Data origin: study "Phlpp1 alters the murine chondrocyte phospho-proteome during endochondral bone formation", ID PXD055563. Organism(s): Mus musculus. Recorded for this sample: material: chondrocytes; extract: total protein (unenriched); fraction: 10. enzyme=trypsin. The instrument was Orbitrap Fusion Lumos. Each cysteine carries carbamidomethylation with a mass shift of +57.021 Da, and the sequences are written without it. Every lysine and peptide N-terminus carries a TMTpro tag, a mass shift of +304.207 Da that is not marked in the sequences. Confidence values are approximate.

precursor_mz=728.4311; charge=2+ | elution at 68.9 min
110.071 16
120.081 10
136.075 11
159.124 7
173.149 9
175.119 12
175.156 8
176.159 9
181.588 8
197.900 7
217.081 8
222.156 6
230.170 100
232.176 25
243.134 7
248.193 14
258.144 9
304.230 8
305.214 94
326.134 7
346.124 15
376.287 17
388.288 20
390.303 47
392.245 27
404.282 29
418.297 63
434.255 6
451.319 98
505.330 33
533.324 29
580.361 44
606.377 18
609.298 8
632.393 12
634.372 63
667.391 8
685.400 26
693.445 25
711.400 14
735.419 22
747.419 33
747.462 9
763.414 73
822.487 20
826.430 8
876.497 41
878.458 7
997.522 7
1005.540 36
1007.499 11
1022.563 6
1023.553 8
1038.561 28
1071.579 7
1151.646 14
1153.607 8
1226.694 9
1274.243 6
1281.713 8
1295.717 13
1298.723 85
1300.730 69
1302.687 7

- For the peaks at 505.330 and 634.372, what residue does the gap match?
  The distance between the peaks is 129.042, which fits the residue mass of glutamate (E), 129.043.

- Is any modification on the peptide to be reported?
  The answer is no.

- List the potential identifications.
  LSEEIEK
Confidence in the match: 0.98

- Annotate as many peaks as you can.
  y1 = 451.319, y2 = 580.361, y3 = 693.445, y4 = 822.487, y6 = 1038.561, b1 = 418.297, b2 = 505.330, b3 = 634.372, b4 = 763.414, b5 = 876.497, b6 = 1005.540, a1 = 390.303, a3 = 606.377, a4 = 735.419, int(SEE) = 346.124, intact tag = 305.214

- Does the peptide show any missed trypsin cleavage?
  The peptide contains none.

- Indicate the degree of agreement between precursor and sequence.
  The mass error is -0.1 ppm, as the calculated m/z is 728.4312.

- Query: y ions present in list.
  y1, y2, y3, y4 and y6.

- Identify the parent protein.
  TRIO and F-actin-binding protein (Triobp, Q99KW3), residues 1672 to 1678; the same sequence is also encoded elsewhere (other genes: 1).